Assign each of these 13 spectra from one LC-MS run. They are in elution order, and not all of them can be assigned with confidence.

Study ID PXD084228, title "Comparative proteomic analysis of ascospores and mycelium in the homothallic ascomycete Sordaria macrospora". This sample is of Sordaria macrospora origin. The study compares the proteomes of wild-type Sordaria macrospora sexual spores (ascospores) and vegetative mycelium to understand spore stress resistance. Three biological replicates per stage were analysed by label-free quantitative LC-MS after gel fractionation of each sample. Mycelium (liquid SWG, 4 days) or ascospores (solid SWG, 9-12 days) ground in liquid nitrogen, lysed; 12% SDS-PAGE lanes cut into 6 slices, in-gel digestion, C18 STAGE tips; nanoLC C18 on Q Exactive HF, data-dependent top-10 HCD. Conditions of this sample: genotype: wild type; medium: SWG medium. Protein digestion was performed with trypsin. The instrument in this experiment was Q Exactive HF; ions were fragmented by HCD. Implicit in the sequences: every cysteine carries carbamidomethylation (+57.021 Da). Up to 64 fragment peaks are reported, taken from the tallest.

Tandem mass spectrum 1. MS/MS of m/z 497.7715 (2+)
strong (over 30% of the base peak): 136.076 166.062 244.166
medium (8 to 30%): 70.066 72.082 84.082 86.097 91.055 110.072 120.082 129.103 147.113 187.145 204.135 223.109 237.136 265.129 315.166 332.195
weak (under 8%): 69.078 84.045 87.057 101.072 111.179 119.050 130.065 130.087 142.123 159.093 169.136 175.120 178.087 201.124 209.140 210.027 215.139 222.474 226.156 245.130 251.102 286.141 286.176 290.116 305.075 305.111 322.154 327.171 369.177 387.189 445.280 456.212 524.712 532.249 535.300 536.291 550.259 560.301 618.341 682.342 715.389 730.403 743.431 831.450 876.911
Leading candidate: [+27.9949]-HVGLDIQGK
How sure: 0.90
Annotation: 147.113 [y1], 204.135 [y2], 332.195 [y3], 445.280 [y4], 560.301 [y5], 730.403 [y7], 166.062 [b1], 265.129 [b2], 322.154 [b3], 550.259 [b5], 129.103 [y1-H2O], 130.087 [y1-NH3], 315.166 [y3-NH3], 532.249 [b5-H2O], 237.136 [a2], 286.141 [internal GLD], 72.082 [V immonium], 84.045 [Q-NH3 immonium], 84.082 [K-NH3 immonium], 86.097 [L/I immonium], 101.072 [Q immonium], 110.072 [H immonium]

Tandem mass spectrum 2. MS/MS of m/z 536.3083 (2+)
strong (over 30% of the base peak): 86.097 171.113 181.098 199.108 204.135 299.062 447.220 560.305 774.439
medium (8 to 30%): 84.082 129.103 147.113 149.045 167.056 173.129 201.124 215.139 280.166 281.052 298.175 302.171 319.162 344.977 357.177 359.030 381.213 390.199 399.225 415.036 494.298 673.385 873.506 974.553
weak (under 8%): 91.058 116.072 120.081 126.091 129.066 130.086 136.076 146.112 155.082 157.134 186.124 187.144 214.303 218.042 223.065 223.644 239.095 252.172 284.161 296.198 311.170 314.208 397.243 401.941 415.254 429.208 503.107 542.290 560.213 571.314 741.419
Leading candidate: PTVTIIGADGK
How sure: 0.99
Annotation: 147.113 [y1], 204.135 [y2], 319.162 [y3], 390.199 [y4], 447.220 [y5], 560.305 [y6], 673.385 [y7], 774.439 [y8], 873.506 [y9], 974.553 [y10], 199.108 [b2], 298.175 [b3], 399.225 [b4], 129.103 [y1-H2O], 130.086 [y1-NH3], 186.124 [y2-H2O], 429.208 [y5-H2O], 542.290 [y6-H2O], 181.098 [b2-H2O], 280.166 [b3-H2O], 381.213 [b4-H2O], 494.298 [b5-H2O], 171.113 [a2], 129.066 [internal GA], 173.129 [internal TV-CO], 187.144 [internal TI-CO], 201.124 [internal TV], 215.139 [internal TI], 284.161 [internal TVT-H2O], 296.198 [internal VTI-H2O], 302.171 [internal TVT], 314.208 [internal VTI], 357.177 [internal IGAD], 415.254 [internal TVTI], 84.082 [K-NH3 immonium], 86.097 [L/I immonium]

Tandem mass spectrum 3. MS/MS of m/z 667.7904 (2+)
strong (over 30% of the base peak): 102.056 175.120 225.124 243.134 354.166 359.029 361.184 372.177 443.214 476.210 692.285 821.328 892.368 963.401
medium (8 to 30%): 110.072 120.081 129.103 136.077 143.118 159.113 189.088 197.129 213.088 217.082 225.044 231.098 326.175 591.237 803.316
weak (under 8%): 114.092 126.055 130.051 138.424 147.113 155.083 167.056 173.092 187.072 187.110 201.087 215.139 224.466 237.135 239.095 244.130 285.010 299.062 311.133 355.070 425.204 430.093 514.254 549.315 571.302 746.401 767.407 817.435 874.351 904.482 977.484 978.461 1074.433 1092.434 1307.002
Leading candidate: [+27.9949]-LTEAAETDDGER
How sure: 0.85
Annotation: 175.120 [y1], 361.184 [y3], 476.210 [y4], 591.237 [y5], 692.285 [y6], 821.328 [y7], 892.368 [y8], 963.401 [y9], 243.134 [b2], 372.177 [b3], 443.214 [b4], 514.254 [b5], 803.316 [y7-H2O], 874.351 [y8-H2O], 1074.433 [y10-H2O], 225.124 [b2-H2O], 354.166 [b3-H2O], 425.204 [b4-H2O], 114.092 [a1], 215.139 [a2], 173.092 [internal EA-CO], 187.072 [internal GE], 189.088 [internal TD-CO], 201.087 [internal EA], 213.088 [internal TE-H2O], 217.082 [internal TD], 231.098 [internal TE], 102.056 [E immonium]

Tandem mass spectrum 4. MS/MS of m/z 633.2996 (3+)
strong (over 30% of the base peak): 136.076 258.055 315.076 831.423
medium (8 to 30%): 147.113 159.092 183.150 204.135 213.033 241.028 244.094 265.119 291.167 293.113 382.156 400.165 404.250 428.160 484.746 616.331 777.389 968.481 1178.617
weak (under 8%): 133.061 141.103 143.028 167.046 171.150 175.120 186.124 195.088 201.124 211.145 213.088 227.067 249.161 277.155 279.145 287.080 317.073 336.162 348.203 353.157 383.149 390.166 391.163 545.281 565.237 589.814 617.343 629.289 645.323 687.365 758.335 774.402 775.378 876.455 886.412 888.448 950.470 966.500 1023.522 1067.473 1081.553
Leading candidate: CN[-17.0265]GIYEPIHGSAPDISGK
How sure: 0.75
Annotation: 147.113 [y1], 204.135 [y2], 291.167 [y3], 404.250 [y4], 616.331 [y6], 687.365 [y7], 774.402 [y8], 831.423 [y9], 968.481 [y10], 484.746 [y10++], 1178.617 [y12], 589.814 [y12++], 258.055 [b2], 315.076 [b3], 428.160 [b4], 1067.473 [b9], 186.124 [y2-H2O], 950.470 [y10-H2O], 645.323 [y13-H2O++], 241.028 [b2-NH3], 287.080 [a3], 400.165 [a4], 183.150 [internal PI-CO], 195.088 [internal HG], 201.124 [internal IS], 211.145 [internal PI], 213.088 [internal PD], 249.161 [internal IY-CO], 265.119 [internal YE-CO], 277.155 [internal IY], 293.113 [internal YE], 348.203 [internal PIH], 353.157 [internal HGSA], 390.166 [internal YEP], 136.076 [Y immonium]

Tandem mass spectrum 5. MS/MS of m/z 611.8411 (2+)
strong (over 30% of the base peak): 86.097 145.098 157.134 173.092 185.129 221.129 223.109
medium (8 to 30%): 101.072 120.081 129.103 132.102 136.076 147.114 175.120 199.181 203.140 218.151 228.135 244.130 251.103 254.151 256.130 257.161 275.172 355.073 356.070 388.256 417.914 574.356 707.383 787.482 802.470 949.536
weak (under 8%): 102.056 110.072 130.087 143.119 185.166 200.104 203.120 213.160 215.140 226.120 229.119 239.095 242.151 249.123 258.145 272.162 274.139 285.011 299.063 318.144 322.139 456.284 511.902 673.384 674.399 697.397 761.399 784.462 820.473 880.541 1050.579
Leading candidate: TATFS[+27.9949]ISVLQK
How sure: 0.85
Annotation: 147.114 [y1], 275.172 [y2], 388.256 [y3], 574.356 [y5], 802.470 [y7], 949.536 [y8], 1050.579 [y9], 173.092 [b2], 274.139 [b3], 129.103 [y1-H2O], 130.087 [y1-NH3], 257.161 [y2-H2O], 258.145 [y2-NH3], 784.462 [y7-H2O], 256.130 [b3-H2O], 145.098 [a2], 185.166 [internal VL-CO], 213.160 [internal VL], 221.129 [internal TF-CO], 229.119 [internal S[+27.9949]I], 242.151 [internal LQ], 249.123 [internal TF], 86.097 [L/I immonium], 101.072 [Q immonium], 120.081 [F immonium]

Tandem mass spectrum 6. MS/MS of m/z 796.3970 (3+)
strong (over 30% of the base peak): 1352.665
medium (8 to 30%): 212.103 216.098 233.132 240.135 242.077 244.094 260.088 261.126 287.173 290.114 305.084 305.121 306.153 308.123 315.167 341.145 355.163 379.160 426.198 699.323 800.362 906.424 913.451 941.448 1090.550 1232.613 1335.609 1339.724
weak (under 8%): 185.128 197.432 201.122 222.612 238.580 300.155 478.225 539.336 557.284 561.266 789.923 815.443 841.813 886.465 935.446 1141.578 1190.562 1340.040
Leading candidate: LADGSIYSGAVPNEVLTHDWNK via the M+1 peak
How sure: 0.90
Annotation: 699.323 [y5], 800.362 [y6], 913.451 [y7], 1141.578 [y9], 1352.665 [y11], 185.128 [b2], 300.155 [b3], 557.284 [b6], 935.446 [b10], 1335.609 [y11-NH3], 906.424 [y16-H2O++], 426.198 [b5-H2O], 216.098 [internal SGA], 242.077 [internal DGS-H2O], 244.094 [internal ADG], 260.088 [internal DGS], 290.114 [internal YSG-H2O], 308.123 [internal YSG], 315.167 [internal SGAV], 341.145 [internal PNE], 379.160 [internal YSGA]

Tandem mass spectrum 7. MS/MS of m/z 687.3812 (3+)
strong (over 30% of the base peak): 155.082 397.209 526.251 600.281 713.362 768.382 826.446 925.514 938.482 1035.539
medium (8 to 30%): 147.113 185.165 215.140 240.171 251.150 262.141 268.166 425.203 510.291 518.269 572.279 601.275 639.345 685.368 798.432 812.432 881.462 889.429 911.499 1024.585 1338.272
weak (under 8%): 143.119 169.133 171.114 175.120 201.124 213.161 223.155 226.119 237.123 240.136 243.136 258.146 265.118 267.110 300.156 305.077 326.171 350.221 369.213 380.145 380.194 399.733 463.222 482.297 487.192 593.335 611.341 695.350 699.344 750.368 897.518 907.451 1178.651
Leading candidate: IGYEHLIVVPGIEITYDK via the M+1 peak
How sure: 0.99
Annotation: 147.113 [y1], 262.141 [y2], 425.203 [y3], 526.251 [y4], 639.345 [y5], 768.382 [y6], 881.462 [y7], 938.482 [y8], 1035.539 [y9], 518.269 [y9++], 171.114 [b2], 463.222 [b4], 600.281 [b5], 713.362 [b6], 826.446 [b7], 925.514 [b8], 1024.585 [b9], 1178.651 [b11], 750.368 [y6-H2O], 695.350 [b6-H2O], 143.119 [a2], 572.279 [a5], 685.368 [a6], 897.518 [a8], 155.082 [internal PG], 185.165 [internal IV-CO], 213.161 [internal IV], 215.140 [internal IT], 223.155 [internal HL-CO], 237.123 [internal TY-CO], 243.136 [internal IE], 251.150 [internal HL], 265.118 [internal TY], 267.110 [internal EH], 268.166 [internal PGI], 300.156 [internal GIE], 380.145 [internal TYD], 380.194 [internal EHL], 397.209 [internal PGIE], 487.192 [internal GYEH], 510.291 [internal PGIEI], 611.341 [internal PGIEIT]

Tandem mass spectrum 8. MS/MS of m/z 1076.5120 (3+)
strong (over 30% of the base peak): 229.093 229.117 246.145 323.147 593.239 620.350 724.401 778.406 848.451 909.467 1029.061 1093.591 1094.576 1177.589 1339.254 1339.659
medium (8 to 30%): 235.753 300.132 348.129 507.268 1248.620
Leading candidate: NNNTTTSFQNFGGSDSGFQQALNAHIVENI via the M+2 peak
How sure: 0.50
Annotation: 246.145 [y2], 724.401 [y6], 1093.591 [y10], 229.093 [b2], 229.117 [y2-NH3], 778.406 [y7-NH3], 323.147 [internal NAH]

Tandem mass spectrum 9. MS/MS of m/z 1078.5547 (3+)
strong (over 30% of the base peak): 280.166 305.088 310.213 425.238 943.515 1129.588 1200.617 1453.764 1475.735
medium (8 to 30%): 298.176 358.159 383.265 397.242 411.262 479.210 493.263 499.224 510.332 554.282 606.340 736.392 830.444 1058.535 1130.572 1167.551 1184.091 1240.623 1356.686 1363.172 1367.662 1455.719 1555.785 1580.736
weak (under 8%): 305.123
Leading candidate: LSPLVDELSLYDVVNTPGVAADLSHISSTAK and a sodium ion in place of a proton (+21.982 Da), position not fixed by the fragments
How sure: 0.90
Annotation: 493.263 [y5], 606.340 [y6], 830.444 [y8], 943.515 [y9], 1058.535 [y10], 1129.588 [y11], 1200.617 [y12], 1356.686 [y14], 1453.764 [y15], 1184.091 [y23++], 1240.623 [y24++], 298.176 [b3], 411.262 [b4], 510.332 [b5], 1367.662 [b12], 280.166 [b3-H2O], 736.392 [b7-H2O], 383.265 [a4], 310.213 [internal PLV], 358.159 [internal DEL], 397.242 [internal SPLV], 425.238 [internal PLVD], 554.282 [internal PLVDE]

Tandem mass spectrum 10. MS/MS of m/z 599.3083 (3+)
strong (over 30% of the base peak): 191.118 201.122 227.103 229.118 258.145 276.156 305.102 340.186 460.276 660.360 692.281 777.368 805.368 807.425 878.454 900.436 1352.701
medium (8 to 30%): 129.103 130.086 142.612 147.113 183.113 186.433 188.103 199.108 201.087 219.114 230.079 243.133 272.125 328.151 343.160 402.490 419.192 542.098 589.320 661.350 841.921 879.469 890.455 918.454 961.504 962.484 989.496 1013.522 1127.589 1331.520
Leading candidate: LDNTPELIAFAEALEK plus a sodium ion in place of a proton (+21.982 Da), site not determined
How sure: 0.90
Annotation: 147.113 [y1], 276.156 [y2], 460.276 [y4], 589.320 [y5], 660.360 [y6], 807.425 [y7], 878.454 [y8], 1352.701 [y12], 841.921 [y15++], 229.118 [b2], 343.160 [b3], 692.281 [b6], 805.368 [b7], 918.454 [b8], 989.496 [b9], 129.103 [y1-H2O], 130.086 [y1-NH3], 258.145 [y2-H2O], 900.436 [b8-H2O], 201.122 [a2], 890.455 [a8], 191.118 [internal AF-CO], 199.108 [internal TP], 201.087 [internal AE], 219.114 [internal AF], 230.079 [internal DN], 243.133 [internal LE], 272.125 [internal AEA], 419.192 [internal AFAE]

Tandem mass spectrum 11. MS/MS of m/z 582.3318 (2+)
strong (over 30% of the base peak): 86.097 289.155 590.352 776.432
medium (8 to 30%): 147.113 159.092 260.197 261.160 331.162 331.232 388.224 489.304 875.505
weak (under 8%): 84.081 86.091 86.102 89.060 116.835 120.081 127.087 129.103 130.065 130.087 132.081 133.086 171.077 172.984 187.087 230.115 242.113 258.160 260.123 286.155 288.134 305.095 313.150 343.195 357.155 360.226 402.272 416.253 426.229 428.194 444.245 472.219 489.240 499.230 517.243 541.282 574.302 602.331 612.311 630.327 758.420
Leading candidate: [+27.9949]-FIVWTSAAIK
How sure: 0.85
Annotation: 147.113 [y1], 260.197 [y2], 331.232 [y3], 402.272 [y4], 489.304 [y5], 590.352 [y6], 776.432 [y7], 875.505 [y8], 289.155 [b2], 388.224 [b3], 574.302 [b4], 129.103 [y1-H2O], 130.087 [y1-NH3], 758.420 [y7-H2O], 261.160 [a2], 360.226 [a3], 230.115 [internal SAA], 242.113 [internal TSA-H2O], 258.160 [internal VW-CO], 260.123 [internal TSA], 286.155 [internal VW], 288.134 [internal WT], 331.162 [internal TSAA], 84.081 [K-NH3 immonium], 86.097 [L/I immonium], 120.081 [F immonium], 159.092 [W immonium]

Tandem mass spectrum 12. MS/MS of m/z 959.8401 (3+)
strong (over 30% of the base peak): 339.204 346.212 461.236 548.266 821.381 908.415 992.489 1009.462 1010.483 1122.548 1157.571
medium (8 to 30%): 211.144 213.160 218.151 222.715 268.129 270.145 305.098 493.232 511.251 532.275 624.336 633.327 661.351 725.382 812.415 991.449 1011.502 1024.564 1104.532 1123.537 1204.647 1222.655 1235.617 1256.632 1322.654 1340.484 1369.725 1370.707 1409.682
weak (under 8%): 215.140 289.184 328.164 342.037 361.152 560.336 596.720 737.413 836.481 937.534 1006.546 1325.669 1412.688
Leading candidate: IVPLQGDITSPTFVSSLLTSCLSN[+0.9840]GAAK
How sure: 0.99
Annotation: 218.151 [y2], 289.184 [y3], 346.212 [y4], 461.236 [y5], 548.266 [y6], 661.351 [y7], 821.381 [y8], 908.415 [y9], 1009.462 [y10], 1122.548 [y11], 1235.617 [y12], 1322.654 [y13], 1409.682 [y14], 213.160 [b2], 836.481 [b8], 937.534 [b9], 1024.564 [b10], 1222.655 [b12], 1369.725 [b13], 991.449 [y10-H2O], 1104.532 [y11-H2O], 1006.546 [b10-H2O], 1204.647 [b12-H2O], 211.144 [internal PL], 215.140 [internal IT], 339.204 [internal PLQ], 361.152 [internal SCL], 511.251 [internal PLQGD], 532.275 [internal PTFVS], 624.336 [internal PLQGDI]

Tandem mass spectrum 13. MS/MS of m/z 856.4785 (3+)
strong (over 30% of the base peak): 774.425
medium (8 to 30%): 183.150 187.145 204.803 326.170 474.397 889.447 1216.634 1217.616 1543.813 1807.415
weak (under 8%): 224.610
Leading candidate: TIFNLVGPLANPLDVLDPAVFQGR via the M+1 peak
How sure: 0.55
Annotation: 774.425 [y7], 889.447 [y8], 1216.634 [y11], 187.145 [a2], 326.170 [internal PLD]